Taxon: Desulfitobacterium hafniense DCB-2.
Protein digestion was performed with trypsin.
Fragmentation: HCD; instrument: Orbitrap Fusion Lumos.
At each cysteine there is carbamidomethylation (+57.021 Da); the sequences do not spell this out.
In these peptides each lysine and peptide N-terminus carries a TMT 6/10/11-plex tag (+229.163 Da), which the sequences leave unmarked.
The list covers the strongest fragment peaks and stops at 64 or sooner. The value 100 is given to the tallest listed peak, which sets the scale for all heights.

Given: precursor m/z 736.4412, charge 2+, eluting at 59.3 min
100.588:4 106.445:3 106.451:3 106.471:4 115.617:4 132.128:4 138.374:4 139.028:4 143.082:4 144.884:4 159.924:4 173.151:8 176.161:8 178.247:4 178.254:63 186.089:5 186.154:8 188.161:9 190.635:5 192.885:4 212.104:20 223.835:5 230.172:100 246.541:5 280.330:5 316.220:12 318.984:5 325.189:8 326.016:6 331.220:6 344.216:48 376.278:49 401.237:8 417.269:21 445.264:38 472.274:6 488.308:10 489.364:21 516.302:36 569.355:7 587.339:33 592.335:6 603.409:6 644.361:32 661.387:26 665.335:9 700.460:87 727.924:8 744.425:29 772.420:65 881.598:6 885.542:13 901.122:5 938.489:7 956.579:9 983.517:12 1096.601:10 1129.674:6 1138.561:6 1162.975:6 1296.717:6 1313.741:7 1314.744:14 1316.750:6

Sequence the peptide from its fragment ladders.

Precursor (2+) at m/z 736.4412: neutral mass 1470.868 Da.

y-ion series, C-terminus onward, starting at 19.018 (water plus a proton):
y1 376.278: +357.260 = K(+229.16)
y2 489.364: +113.086 = L/I
y3 603.409: +114.045 = N
y4 700.460: +97.051 = P
y6 885.542: +185.082 = a gap that fits A + N, or G + Q (order open)
y7 956.579: +71.037 = A
Last y ion to whole peptide (MH+): 515.30 = a stretch of undetermined residues

b series, N-terminal residue first, counted from a proton (1.007):
b1 344.216: +343.209 = N with the terminal +229.16
b2 445.264: +101.048 = T
b3 516.302: +71.038 = A
b4 587.339: +71.037 = A
b5 644.361: +57.022 = G
b6 772.420: +128.059 = Q
b8 983.517: +211.097 = a gap that fits N + P (order open)
b9 1096.601: +113.084 = L/I
From the last b ion to the whole peptide (MH+ - H2O): 357.26 = K(+229.16)

This spectrum was matched to NTAAGQPNIK, which has a computed mass of 1470.856 Da. Telling L from I takes more than these masses.

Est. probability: 99%
What each peak is: 376.278 y1, 489.364 y2, 603.409 y3, 700.460 y4, 885.542 y6, 956.579 y7, 344.216 b1, 445.264 b2, 516.302 b3, 587.339 b4, 644.361 b5, 772.420 b6, 983.517 b8, 1096.601 b9, 316.220 a1, 417.269 a2, 488.308 a3, 744.425 a6, 727.924 precursor-NH3++, 143.082 int. AA, 186.089 int. GQ, 212.104 int. PN, 325.189 int. PNI, 230.172 cleaved tag